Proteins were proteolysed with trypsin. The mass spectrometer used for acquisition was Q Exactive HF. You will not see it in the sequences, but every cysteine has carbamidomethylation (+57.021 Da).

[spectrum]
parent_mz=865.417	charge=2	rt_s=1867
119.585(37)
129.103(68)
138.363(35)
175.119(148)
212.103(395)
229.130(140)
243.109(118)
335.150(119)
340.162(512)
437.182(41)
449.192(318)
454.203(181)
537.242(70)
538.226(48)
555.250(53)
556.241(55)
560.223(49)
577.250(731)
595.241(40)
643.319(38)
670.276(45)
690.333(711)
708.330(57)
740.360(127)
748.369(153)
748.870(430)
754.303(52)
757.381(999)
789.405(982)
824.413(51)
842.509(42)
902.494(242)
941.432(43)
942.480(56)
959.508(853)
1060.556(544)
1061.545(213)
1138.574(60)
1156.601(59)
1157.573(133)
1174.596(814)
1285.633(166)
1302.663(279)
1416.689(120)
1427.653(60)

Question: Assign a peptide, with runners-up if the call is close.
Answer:
* TDPNQNTGIVIQNCR [firm, 99%]

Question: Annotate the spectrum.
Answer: 175.119 (y1), 335.150 (y2), 449.192 (y3), 577.250 (y4), 690.333 (y5), 789.405 (y6), 902.494 (y7), 959.508 (y8), 1060.556 (y9), 1174.596 (y10), 1302.663 (y11), 1416.689 (y12), 757.381 (y13^2+), 556.241 (b5), 670.276 (b6), 941.432 (b9), 560.223 (y4-NH3), 942.480 (y8-NH3), 1156.601 (y10-H2O), 1157.573 (y10-NH3), 1285.633 (y11-NH3), 643.319 (y11-NH3^2+), 748.369 (y13-H2O^2+), 748.870 (y13-NH3^2+), 538.226 (b5-H2O), 754.303 (b7-NH3), 212.103 (internal-PN), 243.109 (internal-NQ), 340.162 (internal-PNQ), 454.203 (internal-PNQN), 555.250 (internal-PNQNT)

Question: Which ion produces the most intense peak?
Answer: The signal at m/z 757.381 is annotated y13^2+: the last 13 residues (PNQNTGIVIQNCR), charge 2+.

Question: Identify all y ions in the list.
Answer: y1, y2, y3, y4, y5, y6, y7, y8, y9, y10, y11, y12 and y13.

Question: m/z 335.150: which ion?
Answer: m/z 335.150 is identified as y2, representing the last 2 residues (CR), charge 1+.